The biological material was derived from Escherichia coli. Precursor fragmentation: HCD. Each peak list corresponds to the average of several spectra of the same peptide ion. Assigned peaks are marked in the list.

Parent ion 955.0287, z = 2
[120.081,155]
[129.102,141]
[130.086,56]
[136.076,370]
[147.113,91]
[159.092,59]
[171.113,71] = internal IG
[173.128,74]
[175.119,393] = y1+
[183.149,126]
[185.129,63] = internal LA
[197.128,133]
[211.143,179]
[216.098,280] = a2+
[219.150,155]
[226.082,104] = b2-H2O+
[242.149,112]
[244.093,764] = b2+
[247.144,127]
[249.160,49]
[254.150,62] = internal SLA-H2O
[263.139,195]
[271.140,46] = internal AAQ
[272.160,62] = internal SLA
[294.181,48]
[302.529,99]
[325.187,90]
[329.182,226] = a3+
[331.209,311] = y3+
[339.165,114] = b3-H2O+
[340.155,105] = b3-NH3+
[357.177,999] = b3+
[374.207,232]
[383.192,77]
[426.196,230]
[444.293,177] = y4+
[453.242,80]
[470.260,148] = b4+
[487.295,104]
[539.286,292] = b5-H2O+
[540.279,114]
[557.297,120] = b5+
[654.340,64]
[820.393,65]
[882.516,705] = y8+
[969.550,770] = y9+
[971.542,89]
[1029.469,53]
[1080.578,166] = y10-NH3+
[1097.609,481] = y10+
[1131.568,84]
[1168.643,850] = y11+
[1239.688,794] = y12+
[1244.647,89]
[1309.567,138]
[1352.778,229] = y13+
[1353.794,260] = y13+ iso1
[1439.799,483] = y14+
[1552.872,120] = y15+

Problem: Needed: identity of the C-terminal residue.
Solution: Arginine, i.e. R.

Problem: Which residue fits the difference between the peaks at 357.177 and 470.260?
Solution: The interval measures 113.083 and matches leucine or isoleucine (L/I), residue mass 113.084.

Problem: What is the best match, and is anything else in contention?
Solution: NELLSLAAQSPNQVIGVR - confident

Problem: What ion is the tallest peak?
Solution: At m/z 357.177: b3+, corresponding to the first 3 residues (NEL), charge 1+.

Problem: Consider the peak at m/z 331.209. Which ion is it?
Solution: The ion y3+ accounts for m/z 331.209: the last 3 residues (GVR), charge 1+.